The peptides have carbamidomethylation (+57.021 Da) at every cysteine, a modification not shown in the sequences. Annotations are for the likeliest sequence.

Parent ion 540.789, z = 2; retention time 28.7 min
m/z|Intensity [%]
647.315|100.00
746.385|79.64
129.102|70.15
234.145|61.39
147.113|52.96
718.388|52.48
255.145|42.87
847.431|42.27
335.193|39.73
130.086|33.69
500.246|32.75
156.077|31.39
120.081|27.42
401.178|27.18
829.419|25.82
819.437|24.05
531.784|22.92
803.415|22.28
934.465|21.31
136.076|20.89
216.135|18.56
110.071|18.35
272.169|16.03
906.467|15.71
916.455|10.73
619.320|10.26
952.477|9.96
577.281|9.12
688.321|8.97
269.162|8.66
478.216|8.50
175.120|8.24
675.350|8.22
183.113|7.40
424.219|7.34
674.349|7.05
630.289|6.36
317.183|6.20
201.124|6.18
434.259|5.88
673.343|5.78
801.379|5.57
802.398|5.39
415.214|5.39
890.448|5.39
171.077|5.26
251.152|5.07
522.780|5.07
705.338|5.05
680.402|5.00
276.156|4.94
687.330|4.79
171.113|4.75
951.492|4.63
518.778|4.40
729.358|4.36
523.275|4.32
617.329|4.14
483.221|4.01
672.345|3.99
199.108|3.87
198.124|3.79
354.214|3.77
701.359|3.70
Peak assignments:
147.11	y1 +K
234.15	y2 +S
335.19	y3 +T
434.26	y4 +V
680.40	y6 +VF
401.18	b3 +RED
500.25	b4 +V
647.32	b5 +F
746.39	b6 +V
847.43	b7 +T
424.22	b7 2+
934.47	b8 +S
129.10	y1-H2O
130.09	y1-NH3
216.14	y2-H2O
317.18	y3-H2O
483.22	b4-NH3
630.29	b5-NH3
729.36	b6-NH3
829.42	b7-H2O
415.21	b7-H2O 2+
916.46	b8-H2O
619.32	a5
718.39	a6
819.44	a7
906.47	a8
531.78	prec-H2O 2+
183.11	internal VT-H2O
201.12	internal VT
120.08	imm(F)
Match: REDVFVTSK
Confidence in the match: 99%
Alternative assignments: none found
Mods: none | Elemental formula: C47H77N13O16 | Monoisotopic mass: 1079.5611 Da | Backbone bonds with an ion: 6 of 8 | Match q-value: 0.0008 | Organism: Danio rerio | Residues the ladder does not order: R1-D3

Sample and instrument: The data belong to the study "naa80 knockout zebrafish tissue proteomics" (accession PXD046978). In terms of species, the sample is from Danio rerio. Sample conditions: material: gut; genotype: wild type. The enzyme used for digestion was trypsin. MS2 spectra: HCD, acquired on Orbitrap Exploris 480.